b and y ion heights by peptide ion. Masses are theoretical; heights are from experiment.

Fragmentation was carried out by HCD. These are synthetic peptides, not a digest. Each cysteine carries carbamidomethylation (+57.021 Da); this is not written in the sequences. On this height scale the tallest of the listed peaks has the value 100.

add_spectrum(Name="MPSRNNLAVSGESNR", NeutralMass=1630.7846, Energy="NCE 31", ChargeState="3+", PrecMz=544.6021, msms=[
    (175.1190, 8, "y1"),
    (229.1005, 1, "b2"),
    (289.1619, 2, "y2"),
    (325.1486, 6, "y6^2"),
    (350.6634, 8, "b6^2"),
    (374.6828, 2, "y7^2"),
    (376.1939, 12, "y3"),
    (407.2054, 14, "b7^2"),
    (442.7240, 13, "b8^2"),
    (472.2337, 3, "b4"),
    (492.2582, 2, "b9^2"),
    (505.2365, 9, "y4"),
    (535.7742, 8, "b10^2"),
    (562.2579, 43, "y5"),
    (649.2900, 100, "y6"),
    (658.8369, 2, "y12^2"),
    (672.3223, 3, "b13^2"),
    (700.3195, 14, "b6"),
    (702.3529, 10, "y13^2"),
    (748.3584, 53, "y7"),
    (750.8793, 48, "y14^2"),
    (813.4036, 7, "b7"),
    (819.3955, 24, "y8"),
    (884.4407, 27, "b8"),
    (983.5091, 3, "b9")
])

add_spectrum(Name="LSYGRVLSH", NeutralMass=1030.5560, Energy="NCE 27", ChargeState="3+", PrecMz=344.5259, msms=[
    (156.0768, 66, "y1"),
    (201.1234, 5, "b2"),
    (243.1088, 22, "y2"),
    (334.6956, 10, "y6^2"),
    (356.1928, 2, "y3"),
    (416.2272, 43, "y7^2"),
    (455.2613, 2, "y4"),
    (459.7432, 100, "y8^2"),
    (611.3624, 1, "y5"),
    (668.3839, 23, "y6"),
    (676.3777, 27, "b6"),
    (831.4471, 2, "y7")
])

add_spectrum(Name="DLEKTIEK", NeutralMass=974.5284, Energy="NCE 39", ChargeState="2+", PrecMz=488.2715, msms=[
    (147.1128, 100, "y1"),
    (229.1183, 71, "b2"),
    (276.1554, 60, "y2"),
    (309.6947, 4, "y5^2"),
    (358.1609, 17, "b3"),
    (374.2160, 3, "y6^2"),
    (389.2395, 39, "y3"),
    (430.7580, 21, "y7^2"),
    (486.2558, 14, "b4"),
    (490.2871, 75, "y4"),
    (587.3035, 31, "b5"),
    (618.3821, 59, "y5"),
    (700.3876, 5, "b6"),
    (747.4247, 81, "y6"),
    (829.4302, 3, "b7"),
    (860.5088, 2, "y7")
])

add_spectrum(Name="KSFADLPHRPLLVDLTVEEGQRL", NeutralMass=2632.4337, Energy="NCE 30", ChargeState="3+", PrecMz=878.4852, msms=[
    (132.1019, 7, "y1"),
    (216.1343, 7, "b2"),
    (434.2398, 7, "b4"),
    (473.2831, 15, "y4"),
    (526.7855, 7, "b9^2"),
    (549.2667, 22, "b5"),
    (602.3256, 15, "y5"),
    (631.8538, 7, "b11^2"),
    (662.3508, 19, "b6"),
    (688.3959, 11, "b12^2"),
    (731.3682, 19, "y6"),
    (737.9301, 7, "b13^2"),
    (795.4435, 26, "b14^2"),
    (830.4366, 15, "y7"),
    (851.9856, 7, "b15^2"),
    (902.5094, 7, "b16^2"),
    (931.4843, 19, "y8"),
    (938.0260, 7, "y16^2"),
    (952.0436, 4, "b17^2"),
    (986.5524, 100, "y17^2"),
    (1043.0944, 48, "y18^2"),
    (1044.5684, 22, "y9"),
    (1100.6079, 22, "y19^2"),
    (1136.1265, 19, "y20^2"),
    (1159.5953, 11, "y10"),
    (1209.6606, 22, "y21^2"),
    (1253.1766, 33, "y22^2"),
    (1258.6637, 7, "y11")
])

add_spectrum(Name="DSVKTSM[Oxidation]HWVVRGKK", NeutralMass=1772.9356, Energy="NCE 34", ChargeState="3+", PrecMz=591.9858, msms=[
    (147.1128, 77, "y1"),
    (203.0663, 37, "b2"),
    (275.2078, 13, "y2"),
    (332.2292, 7, "y3"),
    (436.7769, 13, "y7^2"),
    (451.7055, 37, "b8^2"),
    (488.3304, 7, "y4"),
    (505.3063, 27, "y8^2"),
    (544.7451, 17, "b9^2"),
    (578.8240, 10, "y9^2"),
    (587.3987, 37, "y5"),
    (594.2793, 7, "b10^2"),
    (618.3093, 7, "b6"),
    (622.3400, 30, "y10^2"),
    (672.8639, 87, "y11^2"),
    (686.4672, 100, "y6"),
    (736.9114, 80, "y12^2"),
    (765.3447, 17, "b7"),
    (786.4456, 20, "y13^2"),
    (814.4223, 27, "b14^2"),
    (872.5465, 63, "y7"),
    (902.4036, 17, "b8"),
    (1009.6054, 7, "y8")
])

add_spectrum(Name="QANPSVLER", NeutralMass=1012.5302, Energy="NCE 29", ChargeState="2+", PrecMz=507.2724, msms=[
    (175.1190, 9, "y1"),
    (200.1030, 24, "b2"),
    (304.1616, 9, "y2"),
    (314.1459, 12, "b3"),
    (350.7030, 60, "y6^2"),
    (407.7245, 6, "y7^2"),
    (417.2456, 28, "y3"),
    (516.3140, 15, "y4"),
    (597.2991, 36, "b6"),
    (603.3461, 21, "y5"),
    (700.3988, 100, "y6"),
    (814.4418, 55, "y7"),
    (839.4258, 15, "b8"),
    (885.4789, 9, "y8")
])

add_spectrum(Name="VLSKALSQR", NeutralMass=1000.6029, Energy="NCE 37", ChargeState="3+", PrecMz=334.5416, msms=[
    (175.1190, 50, "y1"),
    (213.1598, 2, "b2"),
    (303.1775, 6, "y2"),
    (351.7165, 3, "y6^2"),
    (390.2096, 23, "y3"),
    (503.2936, 34, "y4"),
    (574.3307, 100, "y5"),
    (702.4257, 10, "y6"),
    (789.4577, 12, "y7")
])

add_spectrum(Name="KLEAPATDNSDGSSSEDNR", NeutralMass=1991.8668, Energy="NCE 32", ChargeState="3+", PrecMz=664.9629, msms=[
    (175.1190, 9, "y1"),
    (242.1863, 7, "b2"),
    (289.1619, 69, "y2"),
    (354.1514, 3, "y6^2"),
    (356.2054, 1, "b7^2"),
    (371.2289, 15, "b3"),
    (397.6674, 1, "y7^2"),
    (404.1888, 27, "y3"),
    (442.2660, 57, "b4"),
    (470.7404, 2, "b9^2"),
    (514.2563, 9, "b10^2"),
    (533.2314, 32, "y4"),
    (539.3188, 5, "b5"),
    (600.2806, 2, "b12^2"),
    (610.3559, 36, "b6"),
    (620.2634, 75, "y5"),
    (707.2955, 100, "y6"),
    (711.4036, 22, "b7"),
    (776.3113, 11, "y15^2"),
    (794.3275, 38, "y7"),
    (811.8299, 1, "y16^2"),
    (826.4305, 43, "b8"),
    (851.3489, 84, "y8"),
    (940.4734, 19, "b9"),
    (966.3759, 49, "y9"),
    (1027.5055, 6, "b10"),
    (1053.4080, 20, "y10"),
    (1142.5323, 5, "b11"),
    (1167.4508, 5, "y11"),
    (1199.5538, 4, "b12"),
    (1282.4778, 3, "y12"),
    (1286.5859, 1, "b13"),
    (1383.5255, 1, "y13")
])

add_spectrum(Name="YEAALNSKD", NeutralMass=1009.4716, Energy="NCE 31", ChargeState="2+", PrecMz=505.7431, msms=[
    (262.1397, 21, "y2"),
    (293.1132, 74, "b2"),
    (349.1718, 22, "y3"),
    (364.1503, 22, "b3"),
    (463.2147, 34, "y4"),
    (576.2988, 22, "y5"),
    (647.3359, 24, "y6"),
    (718.3730, 100, "y7"),
    (847.4156, 33, "y8")
])

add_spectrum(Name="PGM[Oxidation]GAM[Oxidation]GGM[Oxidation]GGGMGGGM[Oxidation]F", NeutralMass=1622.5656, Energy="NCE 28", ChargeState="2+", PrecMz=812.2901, msms=[
    (166.0863, 33, "y1"),
    (302.1169, 26, "b3"),
    (313.1216, 100, "y2"),
    (370.1431, 31, "y3"),
    (427.1646, 29, "y4"),
    (430.1755, 30, "b5"),
    (484.1860, 69, "y5"),
    (577.2109, 61, "b6"),
    (615.2265, 27, "y6"),
    (786.2909, 32, "y9"),
    (838.2892, 29, "b9"),
    (1009.3536, 61, "b12"),
    (1140.3940, 41, "b13"),
    (1311.4585, 34, "b16")
])